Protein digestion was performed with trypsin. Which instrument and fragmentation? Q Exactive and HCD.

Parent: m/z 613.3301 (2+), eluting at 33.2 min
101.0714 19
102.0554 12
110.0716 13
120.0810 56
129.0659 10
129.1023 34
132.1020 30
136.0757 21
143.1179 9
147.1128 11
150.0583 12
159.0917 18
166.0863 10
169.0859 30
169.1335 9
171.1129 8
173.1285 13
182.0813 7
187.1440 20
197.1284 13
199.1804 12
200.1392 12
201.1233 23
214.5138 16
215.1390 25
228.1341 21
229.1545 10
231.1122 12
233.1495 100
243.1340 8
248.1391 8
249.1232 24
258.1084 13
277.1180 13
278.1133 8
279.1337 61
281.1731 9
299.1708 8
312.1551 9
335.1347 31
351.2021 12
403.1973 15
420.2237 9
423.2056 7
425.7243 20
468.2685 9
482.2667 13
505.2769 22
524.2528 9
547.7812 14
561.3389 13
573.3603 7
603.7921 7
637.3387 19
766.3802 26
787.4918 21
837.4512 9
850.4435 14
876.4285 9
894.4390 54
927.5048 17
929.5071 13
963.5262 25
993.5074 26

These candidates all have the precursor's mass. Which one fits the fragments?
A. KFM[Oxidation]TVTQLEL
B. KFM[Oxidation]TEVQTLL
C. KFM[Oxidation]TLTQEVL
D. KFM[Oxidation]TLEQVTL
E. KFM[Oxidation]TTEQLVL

Option D.

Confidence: firm
Peak assignments:
- 101.0714: immonium Q
- 102.0554: immonium E
- 120.0810: immonium F
- 132.1020: y1
- 215.1390: y2-H2O
- 233.1495: y2
- 423.2056: b3
- 524.2528: b4
- 547.7812: b9 2+
- 637.3387: b5
- 766.3802: b6
- 876.4285: b7-H2O
- 894.4390: b7
- 929.5071: b8-CH4SO
- 993.5074: b8